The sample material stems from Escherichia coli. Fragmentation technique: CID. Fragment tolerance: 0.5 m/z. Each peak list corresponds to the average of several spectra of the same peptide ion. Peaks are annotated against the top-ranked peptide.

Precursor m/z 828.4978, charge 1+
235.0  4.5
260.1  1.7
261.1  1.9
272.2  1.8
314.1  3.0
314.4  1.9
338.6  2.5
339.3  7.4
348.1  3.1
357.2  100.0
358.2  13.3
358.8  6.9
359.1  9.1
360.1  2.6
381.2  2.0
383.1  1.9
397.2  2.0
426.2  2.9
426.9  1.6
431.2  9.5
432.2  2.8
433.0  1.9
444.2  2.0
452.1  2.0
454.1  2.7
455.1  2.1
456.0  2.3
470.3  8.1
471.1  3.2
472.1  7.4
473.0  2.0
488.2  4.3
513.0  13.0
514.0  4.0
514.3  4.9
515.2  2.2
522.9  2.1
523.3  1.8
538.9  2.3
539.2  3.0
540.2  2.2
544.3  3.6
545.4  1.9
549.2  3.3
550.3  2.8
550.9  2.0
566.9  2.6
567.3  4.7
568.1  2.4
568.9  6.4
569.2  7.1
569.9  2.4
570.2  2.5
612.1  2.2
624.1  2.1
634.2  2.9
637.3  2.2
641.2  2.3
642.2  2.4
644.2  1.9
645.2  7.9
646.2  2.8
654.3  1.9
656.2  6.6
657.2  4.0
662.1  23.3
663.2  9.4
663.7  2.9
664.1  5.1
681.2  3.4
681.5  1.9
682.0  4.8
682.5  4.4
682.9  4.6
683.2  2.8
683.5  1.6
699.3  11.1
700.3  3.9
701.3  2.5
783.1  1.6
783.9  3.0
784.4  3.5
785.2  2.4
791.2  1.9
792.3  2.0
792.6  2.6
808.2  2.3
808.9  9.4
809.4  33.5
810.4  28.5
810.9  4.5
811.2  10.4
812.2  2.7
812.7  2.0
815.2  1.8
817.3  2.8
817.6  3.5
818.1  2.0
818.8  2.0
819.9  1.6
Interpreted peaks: {"y3 +PLK": 357.2, "y4 +I": 470.3, "y3 isotope": 358.2, "y4 isotope": 471.1}
Call: TAWIPLK
Chance of being right: 0.98
Close rivals: none found
Modifications: none; Theoretical neutral mass: 827.4905 Da; Cleavages seen: 2 of 6; Stretches of unproven order: T1-W3, P5-K7